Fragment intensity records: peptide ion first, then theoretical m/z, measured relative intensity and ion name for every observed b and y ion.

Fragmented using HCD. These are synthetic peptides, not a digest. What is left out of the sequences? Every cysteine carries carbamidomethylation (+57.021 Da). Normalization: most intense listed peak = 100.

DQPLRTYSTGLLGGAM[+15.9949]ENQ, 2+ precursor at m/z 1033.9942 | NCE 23
147.076 6 y1
244.093 21 b2
261.119 23 y2
341.146 4 b3
390.162 13 y3
454.230 4 b4
537.197 28 y4
608.234 10 y5
610.331 17 b5
616.817 1 b11²⁺
665.256 15 y6
711.378 11 b6
722.277 93 y7
730.381 4 b14²⁺
765.899 4 b15²⁺
835.361 53 y8
839.417 11 b16²⁺
874.442 35 b7
903.938 24 b17²⁺
912.451 100 y17²⁺
948.445 7 y9
960.960 21 b18²⁺
961.474 32 b8
976.481 3 y18²⁺
1005.467 20 y10
1062.521 26 b9
1106.515 11 y11
1119.543 8 b10
1193.547 13 y12
1232.627 42 b11
1345.711 68 b12
1356.610 1 y13
1402.733 12 b13
1457.658 2 y14
1459.754 4 b14
1530.791 5 b15

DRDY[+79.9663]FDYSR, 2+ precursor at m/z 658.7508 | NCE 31
175.119 24 y1
262.151 10 y2
272.135 8 b2
387.162 9 b3
425.214 77 y3
540.241 7 y4
601.237 100 y8²⁺
630.192 3 b4
687.310 9 y5
777.260 13 b5
892.287 63 b6
930.339 11 y6
1045.366 18 y7
1055.351 11 b7
1142.383 5 b8

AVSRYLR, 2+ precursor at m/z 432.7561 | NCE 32
171.113 23 b2
175.119 59 y1
258.145 86 b3
288.203 17 y2
304.187 2 y4²⁺
347.703 100 y5²⁺
397.238 30 y6²⁺
414.246 22 b4
451.266 33 y3
577.309 11 b5
607.367 35 y4
690.393 19 b6
694.399 62 y5
793.468 10 y6

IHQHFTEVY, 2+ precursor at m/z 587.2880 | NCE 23
182.081 18 y1
251.150 6 b2
281.150 14 y2
382.696 3 b6²⁺
410.192 1 y3
447.217 62 b7²⁺
496.751 100 b8²⁺
511.240 2 y4
516.268 4 b4
530.746 7 y8²⁺
663.336 6 b5
764.384 4 b6
893.426 29 b7
923.426 5 y7
992.495 19 b8

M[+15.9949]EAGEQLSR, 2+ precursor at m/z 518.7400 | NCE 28
175.119 11 y1
262.151 24 y2
277.085 70 b2
348.122 32 b3
375.235 16 y3
380.701 5 y7²⁺
405.144 4 b4
503.294 25 y4
534.186 4 b5
632.336 14 y5
662.245 1 b6
689.358 99 y6
760.395 100 y7
775.329 4 b7
889.437 17 y8

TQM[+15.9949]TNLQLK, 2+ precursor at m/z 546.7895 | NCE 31
147.113 35 y1
230.114 85 b2
260.197 31 y2
377.149 7 b3
388.255 19 y3
496.266 6 y8²⁺
501.340 17 y4
615.382 25 y5
705.324 5 b6
716.430 60 y6
833.382 2 b7
863.466 100 y7
946.466 2 b8

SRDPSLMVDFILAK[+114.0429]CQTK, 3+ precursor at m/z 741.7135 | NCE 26
147.113 14 y1
248.160 10 y2
376.219 4 y3
394.192 7 b7²⁺
425.216 10 y6²⁺
443.726 9 b8²⁺
481.758 35 y7²⁺
501.240 26 b9²⁺
536.250 29 y4
538.300 13 y8²⁺
574.774 45 b10²⁺
611.834 10 y9²⁺
631.316 33 b11²⁺
656.336 18 b6
687.858 9 b12²⁺
723.376 13 b13²⁺
778.388 44 y5
787.377 27 b7
844.445 13 b14²⁺
849.425 94 y6
886.445 14 b8
932.987 5 y15²⁺
962.509 100 y7
990.500 6 y16²⁺
1001.472 45 b9
1039.014 7 b17²⁺
1075.593 22 y8
1148.541 47 b10
1222.661 11 y9
1261.625 28 b11
1337.688 7 y10
1374.709 8 b12

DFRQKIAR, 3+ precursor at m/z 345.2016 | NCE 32
175.119 51 y1
246.156 100 y2
359.240 77 y3
386.251 23 y6²⁺
394.724 3 b6²⁺
419.204 21 b3
459.785 21 y7²⁺
487.335 9 y4
547.262 6 b4
615.394 5 y5
675.357 14 b5

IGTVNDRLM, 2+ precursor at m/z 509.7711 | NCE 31
150.058 11 y1
171.113 25 b2
263.142 2 y2
272.160 19 b3
371.229 1 b4
374.195 5 y6²⁺
378.704 1 b7²⁺
419.243 11 y3
424.718 4 y7²⁺
435.246 1 b8²⁺
453.229 1 y8²⁺
534.270 15 y4
648.313 100 y5
747.382 39 y6
756.400 5 b7
848.429 32 y7
869.484 2 b8
905.451 92 y8

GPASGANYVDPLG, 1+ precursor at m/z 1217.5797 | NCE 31
286.176 50 y3
313.151 21 b4
370.172 11 b5
401.203 30 y4
441.209 43 b6
555.252 28 b7
718.315 63 b8
817.384 52 b9
932.411 100 b10
1142.548 18 b12